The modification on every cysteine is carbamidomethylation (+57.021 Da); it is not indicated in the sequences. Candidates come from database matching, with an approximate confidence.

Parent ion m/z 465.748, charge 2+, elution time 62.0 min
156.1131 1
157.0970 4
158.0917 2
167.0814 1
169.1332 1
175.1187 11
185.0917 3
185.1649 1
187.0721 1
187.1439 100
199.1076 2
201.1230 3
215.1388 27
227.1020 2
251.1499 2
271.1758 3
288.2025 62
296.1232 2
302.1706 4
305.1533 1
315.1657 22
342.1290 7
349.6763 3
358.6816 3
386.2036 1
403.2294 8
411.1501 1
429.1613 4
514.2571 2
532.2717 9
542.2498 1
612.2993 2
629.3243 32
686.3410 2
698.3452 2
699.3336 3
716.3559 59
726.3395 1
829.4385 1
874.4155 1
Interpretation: TLSPEDLR
Chance of being right: 0.99
Share of listed intensity explained: 96%
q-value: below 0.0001
Neutral mass: 929.481 Da
Interpreted peaks:
- 157.0970: SP-CO internal
- 158.0917: y1-NH3
- 167.0814: SP-H2O internal
- 175.1187: y1
- 185.0917: SP internal
- 187.1439: a2
- 199.1076: PE-CO internal
- 201.1230: LS internal
- 215.1388: b2
- 227.1020: PE internal
- 271.1758: y2-NH3
- 288.2025: y2
- 302.1706: b3
- 315.1657: y5++
- 342.1290: PED internal
- 349.6763: y6-H2O++
- 358.6816: y6++
- 386.2036: y3-NH3
- 403.2294: y3
- 429.1613: SPED internal
- 514.2571: y4-H2O
- 532.2717: y4
- 612.2993: y5-NH3
- 629.3243: y5
- 698.3452: y6-H2O
- 699.3336: y6-NH3
- 716.3559: y6
- 829.4385: y7

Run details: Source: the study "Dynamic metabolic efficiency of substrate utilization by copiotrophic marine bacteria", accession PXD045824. The study covers Alteromonas macleodii and Ruegeria pomeroyi DSS-3. Sample conditions: strain: DSS-3; material: cells; medium: acetate. The peptides result from digestion with trypsin. The measurements were made on Orbitrap Fusion.